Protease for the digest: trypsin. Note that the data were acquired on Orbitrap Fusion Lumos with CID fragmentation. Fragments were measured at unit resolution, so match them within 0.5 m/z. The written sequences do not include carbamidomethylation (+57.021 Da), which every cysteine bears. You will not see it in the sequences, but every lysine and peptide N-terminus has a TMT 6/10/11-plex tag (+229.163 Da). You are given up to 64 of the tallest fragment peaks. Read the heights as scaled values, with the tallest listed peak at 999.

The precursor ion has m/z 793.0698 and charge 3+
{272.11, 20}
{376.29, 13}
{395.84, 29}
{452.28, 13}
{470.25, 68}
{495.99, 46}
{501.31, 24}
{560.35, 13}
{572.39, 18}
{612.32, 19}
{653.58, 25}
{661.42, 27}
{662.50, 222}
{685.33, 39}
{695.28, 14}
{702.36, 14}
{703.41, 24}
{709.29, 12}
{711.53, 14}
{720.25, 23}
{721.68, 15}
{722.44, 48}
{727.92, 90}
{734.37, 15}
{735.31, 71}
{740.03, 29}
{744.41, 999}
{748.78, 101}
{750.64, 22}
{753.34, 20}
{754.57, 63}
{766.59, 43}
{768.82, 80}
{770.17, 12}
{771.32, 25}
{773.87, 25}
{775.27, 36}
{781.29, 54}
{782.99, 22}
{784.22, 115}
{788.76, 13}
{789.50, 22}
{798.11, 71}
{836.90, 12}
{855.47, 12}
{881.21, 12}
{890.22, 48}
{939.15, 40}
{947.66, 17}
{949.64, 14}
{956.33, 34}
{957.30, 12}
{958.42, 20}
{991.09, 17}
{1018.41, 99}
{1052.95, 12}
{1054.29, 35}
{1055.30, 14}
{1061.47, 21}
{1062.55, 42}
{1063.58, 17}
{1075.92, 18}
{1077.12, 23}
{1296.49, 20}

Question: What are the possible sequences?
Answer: RDS(+79.97)DGVDGFEAEGKK
Posterior probability: 0.99
Close rivals: nothing close

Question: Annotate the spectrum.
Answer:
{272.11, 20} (?)
{376.29, 13} (?)
{395.84, 29} (y(3)++)
{452.28, 13} (?)
{470.25, 68} (b(6)++)
{495.99, 46} (y(5)++)
{501.31, 24} (b(2)+)
{560.35, 13} (?)
{572.39, 18} (?)
{612.32, 19} (?)
{653.58, 25} (?)
{661.42, 27} (?)
{662.50, 222} (y(8)++)
{685.33, 39} (?)
{695.28, 14} (?)
{702.36, 14} (?)
{703.41, 24} (?)
{709.29, 12} (?)
{711.53, 14} (?)
{720.25, 23} (y(9)++)
{721.68, 15} (?)
{722.44, 48} (?)
{727.92, 90} (?)
{734.37, 15} (?)
{735.31, 71} (?)
{740.03, 29} (?)
{744.41, 999} (?)
{748.78, 101} (?)
{750.64, 22} (?)
{753.34, 20} (?)
{754.57, 63} (?)
{766.59, 43} (?)
{768.82, 80} (?)
{770.17, 12} (?)
{771.32, 25} (?)
{773.87, 25} (b(13)-H3PO4++)
{775.27, 36} (?)
{781.29, 54} (?)
{782.99, 22} (?)
{784.22, 115} (?)
{788.76, 13} (?)
{789.50, 22} (?)
{798.11, 71} (y(11)++)
{836.90, 12} (?)
{855.47, 12} (?)
{881.21, 12} (?)
{890.22, 48} (y(13)-H3PO4++)
{939.15, 40} (y(13)++)
{947.66, 17} (?)
{949.64, 14} (?)
{956.33, 34} (b(7)-H3PO4+)
{957.30, 12} (b(7)-H3PO4+ isotope)
{958.42, 20} (?)
{991.09, 17} (?)
{1018.41, 99} (?)
{1052.95, 12} (?)
{1054.29, 35} (b(7)+)
{1055.30, 14} (b(7)+ isotope)
{1061.47, 21} (?)
{1062.55, 42} (?)
{1063.58, 17} (?)
{1075.92, 18} (?)
{1077.12, 23} (?)
{1296.49, 20} (?)

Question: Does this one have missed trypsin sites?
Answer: 2 in total, after R1 and K14.

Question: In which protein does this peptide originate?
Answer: Zinc finger RNA-binding protein (ZFR, Q96KR1), residues 1052 to 1066.

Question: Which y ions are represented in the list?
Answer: y3, y5, y8, y9, y11 and y13.

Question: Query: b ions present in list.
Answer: b2, b6 and b7.